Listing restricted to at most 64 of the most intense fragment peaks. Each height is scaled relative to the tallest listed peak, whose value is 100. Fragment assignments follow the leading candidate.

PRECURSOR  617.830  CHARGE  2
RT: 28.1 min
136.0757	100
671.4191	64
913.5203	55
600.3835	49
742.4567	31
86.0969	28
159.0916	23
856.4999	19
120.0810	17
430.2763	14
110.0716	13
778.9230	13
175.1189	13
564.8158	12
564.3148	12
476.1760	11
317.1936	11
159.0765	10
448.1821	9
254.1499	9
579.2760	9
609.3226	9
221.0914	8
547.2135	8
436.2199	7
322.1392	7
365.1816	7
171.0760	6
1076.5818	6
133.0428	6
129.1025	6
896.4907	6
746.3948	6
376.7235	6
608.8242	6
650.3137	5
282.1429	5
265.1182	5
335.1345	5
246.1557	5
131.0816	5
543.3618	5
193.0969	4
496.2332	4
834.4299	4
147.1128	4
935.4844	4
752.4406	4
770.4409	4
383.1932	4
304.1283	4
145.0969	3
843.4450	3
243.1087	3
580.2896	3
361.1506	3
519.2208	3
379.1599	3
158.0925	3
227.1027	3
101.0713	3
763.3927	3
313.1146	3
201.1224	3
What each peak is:
- 175.1189: y1
- 246.1557: y2
- 317.1936: y3
- 430.2763: y4
- 543.3618: y5
- 600.3835: y6
- 671.4191: y7
- 742.4567: y8
- 856.4999: y9
- 913.5203: y10
- 1076.5818: y11
- 159.0765: b2
- 322.1392: b3
- 379.1599: b4
- 158.0925: y1-NH3
- 896.4907: y10-NH3
- 304.1283: b3-H2O
- 361.1506: b4-H2O
- 476.1760: b5-NH3
- 547.2135: b6-NH3
- 131.0816: a2
- 608.8242: precursor-H2O 2+
- 609.3226: precursor-NH3 2+
- 193.0969: internal GY-CO
- 221.0914: internal GY
- 243.1087: internal GNA
- 335.1345: internal YGN
- 86.0969: Imm-L/I
- 136.0757: Imm-Y
Best candidate: TGYGNAAGLLAAR (high)
Modifications: none | Elemental formula: C53H87N17O17 | Theoretical neutral mass: 1233.6466 Da | Share of listed intensity explained: 68% | Precursor neutral mass: 1233.645 Da | Order not shown by the fragments: T1-G2

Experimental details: Sample from Homo sapiens. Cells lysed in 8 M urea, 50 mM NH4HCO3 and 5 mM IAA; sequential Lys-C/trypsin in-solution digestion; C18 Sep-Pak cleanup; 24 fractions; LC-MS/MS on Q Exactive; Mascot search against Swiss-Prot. Sample details: run type: fraction series; strain: Hep3B; material: cells; health: hepatocellular carcinoma; method: Q Exactive, data-dependent LC-MS/MS; fraction: fraction 7. Ions fragmented via HCD.